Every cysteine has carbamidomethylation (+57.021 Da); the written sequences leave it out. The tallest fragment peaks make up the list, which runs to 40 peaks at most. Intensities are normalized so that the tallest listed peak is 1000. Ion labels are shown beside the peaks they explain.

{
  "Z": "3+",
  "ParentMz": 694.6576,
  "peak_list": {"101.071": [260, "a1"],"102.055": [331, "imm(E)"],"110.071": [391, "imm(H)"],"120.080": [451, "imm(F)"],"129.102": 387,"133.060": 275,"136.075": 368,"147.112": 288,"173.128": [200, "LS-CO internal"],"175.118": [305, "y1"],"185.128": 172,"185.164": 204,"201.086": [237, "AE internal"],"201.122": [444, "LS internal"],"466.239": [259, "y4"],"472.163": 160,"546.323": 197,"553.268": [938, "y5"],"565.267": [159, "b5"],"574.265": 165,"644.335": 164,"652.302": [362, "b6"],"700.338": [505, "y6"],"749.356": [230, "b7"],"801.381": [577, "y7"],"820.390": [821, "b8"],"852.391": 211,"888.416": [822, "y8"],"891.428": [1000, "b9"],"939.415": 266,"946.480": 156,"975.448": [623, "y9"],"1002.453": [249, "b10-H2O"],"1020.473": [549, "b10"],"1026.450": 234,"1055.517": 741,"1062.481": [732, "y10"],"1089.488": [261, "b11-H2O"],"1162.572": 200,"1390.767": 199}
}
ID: QAHDLSPAAESSSTFSFSGR, probability 98%
Modified residues: none
Calculated monoisotopic mass: 2080.9450 Da
Precursor error: +2.9 ppm
Intensity explained: 71%
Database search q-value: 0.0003
Protein: Supervillin (SVIL, O95425)
Protein positions: 216-235
Taxon: Homo sapiens
Observed mass: 2080.951 Da

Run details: The sample material stems from Homo sapiens. Proteolysis: trypsin. Instrument: Q Exactive. Fragment peaks have been charge-reduced to 1+ wherever their charge could be determined.